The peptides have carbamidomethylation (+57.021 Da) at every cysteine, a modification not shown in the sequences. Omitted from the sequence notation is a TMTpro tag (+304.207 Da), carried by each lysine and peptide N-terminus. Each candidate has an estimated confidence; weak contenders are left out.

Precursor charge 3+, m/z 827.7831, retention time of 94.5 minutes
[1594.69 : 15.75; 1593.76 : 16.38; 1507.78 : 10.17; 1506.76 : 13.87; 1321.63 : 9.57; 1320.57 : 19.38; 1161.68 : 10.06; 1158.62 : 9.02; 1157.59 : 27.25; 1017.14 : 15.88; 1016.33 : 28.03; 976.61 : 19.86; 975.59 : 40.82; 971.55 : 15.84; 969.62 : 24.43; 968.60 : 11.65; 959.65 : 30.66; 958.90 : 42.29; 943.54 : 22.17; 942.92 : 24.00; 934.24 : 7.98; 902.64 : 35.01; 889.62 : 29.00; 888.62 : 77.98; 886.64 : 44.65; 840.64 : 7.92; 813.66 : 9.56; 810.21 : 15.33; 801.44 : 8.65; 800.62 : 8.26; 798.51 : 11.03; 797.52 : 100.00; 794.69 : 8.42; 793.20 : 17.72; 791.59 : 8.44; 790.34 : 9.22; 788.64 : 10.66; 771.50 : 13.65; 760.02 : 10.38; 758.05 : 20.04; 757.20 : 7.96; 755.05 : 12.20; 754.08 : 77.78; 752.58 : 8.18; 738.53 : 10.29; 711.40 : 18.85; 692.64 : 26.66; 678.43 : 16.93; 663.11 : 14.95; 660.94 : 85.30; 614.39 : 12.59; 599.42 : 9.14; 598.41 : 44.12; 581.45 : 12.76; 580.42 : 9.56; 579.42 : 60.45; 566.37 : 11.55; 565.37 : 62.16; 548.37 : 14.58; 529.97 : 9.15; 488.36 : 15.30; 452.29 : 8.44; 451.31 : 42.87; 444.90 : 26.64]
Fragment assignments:
y1	451.31
y2	565.37
y3	678.43
y4	791.59
y5	888.62
y5^2+	444.90
y6	975.59
y6^2+	488.36
y7	1161.68
y7^2+	581.45
y8^2+	663.11
b4	801.44
b7	1157.59
b7^2+	579.42
b8	1320.57
b8^2+	660.94
b9	1506.76
b9^2+	754.08
b10	1593.76
b10^2+	797.52
b12^2+	902.64
b13^2+	958.90
b14^2+	1016.33
y2-17	548.37
y1 M+1	452.29
y2 M+1	566.37
y5 M+1	889.62
y6 M+1	976.61
b7 M+1	1158.62
b8 M+1	1321.63
b9 M+1	1507.78
b10 M+1	1594.69
Best match: DYFAEQVYWSPLLNK, 0.99
PTMs: only the fixed ones | Chemical formula: C106[13C]14H175N21[15N]4O31 | Calculated monoisotopic mass: 2480.3237 Da | Intensity explained: 66% | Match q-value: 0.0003 | Taxon: Homo sapiens | Precursor neutral mass: 2480.327 Da | Residues whose order the peaks leave open: D1-A4, E5-V7

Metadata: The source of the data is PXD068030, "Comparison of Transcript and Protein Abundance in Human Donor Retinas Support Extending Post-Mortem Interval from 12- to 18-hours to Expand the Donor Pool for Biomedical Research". Source species: Homo sapiens. Digest: trypsin. Instrument: Orbitrap Eclipse; fragmentation: CID. Fragment masses are of low resolution, good to about 0.5 m/z.